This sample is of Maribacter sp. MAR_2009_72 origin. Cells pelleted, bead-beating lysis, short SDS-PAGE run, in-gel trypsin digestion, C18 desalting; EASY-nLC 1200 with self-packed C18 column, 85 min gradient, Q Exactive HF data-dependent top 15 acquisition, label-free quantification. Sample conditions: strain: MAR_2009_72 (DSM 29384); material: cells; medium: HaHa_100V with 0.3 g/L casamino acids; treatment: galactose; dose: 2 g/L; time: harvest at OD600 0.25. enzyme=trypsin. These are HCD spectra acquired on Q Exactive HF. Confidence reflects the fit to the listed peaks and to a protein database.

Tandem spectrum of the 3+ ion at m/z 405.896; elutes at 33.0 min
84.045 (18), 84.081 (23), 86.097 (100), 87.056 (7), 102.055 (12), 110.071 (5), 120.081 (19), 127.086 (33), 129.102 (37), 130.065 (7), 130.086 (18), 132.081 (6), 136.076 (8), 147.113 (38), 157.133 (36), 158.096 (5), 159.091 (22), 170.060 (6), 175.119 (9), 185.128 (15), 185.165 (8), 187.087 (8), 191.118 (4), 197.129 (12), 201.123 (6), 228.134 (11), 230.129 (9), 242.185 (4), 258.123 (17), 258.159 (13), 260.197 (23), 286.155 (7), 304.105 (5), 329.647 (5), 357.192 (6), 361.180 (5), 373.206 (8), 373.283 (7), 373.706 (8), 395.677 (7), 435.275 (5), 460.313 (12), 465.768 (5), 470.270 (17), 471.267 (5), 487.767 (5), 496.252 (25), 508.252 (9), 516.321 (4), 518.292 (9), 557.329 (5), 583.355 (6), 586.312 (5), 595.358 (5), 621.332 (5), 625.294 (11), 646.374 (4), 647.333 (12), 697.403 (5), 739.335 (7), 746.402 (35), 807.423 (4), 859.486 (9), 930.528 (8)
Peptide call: VWAIVENKEK [99%]
Modifications: none; Share of listed intensity explained: 50%; Bonds covered: 6 of 9; Residues the ladder does not order: V1-W2, N7-E9
Peak identities: 86.10: imm. L/I, 147.11: y1+, 129.10: y1-H2O+, 746.40: y6+, 84.08: imm. K-NH3, 159.09: imm. W, 84.05: imm. E-H2O, 130.09: y1-NH3+, 470.27: b4+, 258.16: a2+, 647.33: y5+, 102.06: imm. E, 518.29: y4+, 859.49: y7+, 373.71: y6++, 930.53: y8+, 286.16: b2+, 87.06: imm. N, 357.19: b3+, 465.77: y8++